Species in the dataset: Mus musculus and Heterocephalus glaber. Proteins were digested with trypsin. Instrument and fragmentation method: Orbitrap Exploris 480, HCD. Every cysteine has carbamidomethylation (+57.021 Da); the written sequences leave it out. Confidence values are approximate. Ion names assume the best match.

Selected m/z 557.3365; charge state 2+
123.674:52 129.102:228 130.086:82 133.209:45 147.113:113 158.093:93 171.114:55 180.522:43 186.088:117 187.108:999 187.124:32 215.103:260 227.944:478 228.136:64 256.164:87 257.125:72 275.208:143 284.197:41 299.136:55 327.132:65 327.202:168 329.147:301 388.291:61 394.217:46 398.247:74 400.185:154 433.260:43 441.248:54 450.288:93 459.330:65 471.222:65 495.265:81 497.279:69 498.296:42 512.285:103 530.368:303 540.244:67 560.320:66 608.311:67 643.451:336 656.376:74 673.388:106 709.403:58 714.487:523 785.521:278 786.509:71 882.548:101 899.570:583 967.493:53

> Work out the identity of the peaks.
* 147.113 = y1 +K
* 275.208 = y2 +K
* 388.291 = y3 +I
* 459.330 = y4 +A
* 530.368 = y5 +A
* 643.451 = y6 +I
* 228.136 = b2 +LN
* 471.222 = b4 +NE
* 129.102 = y1-H2O
* 130.086 = y1-NH3

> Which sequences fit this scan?
LNNEIAAIKK
ID confidence: 0.99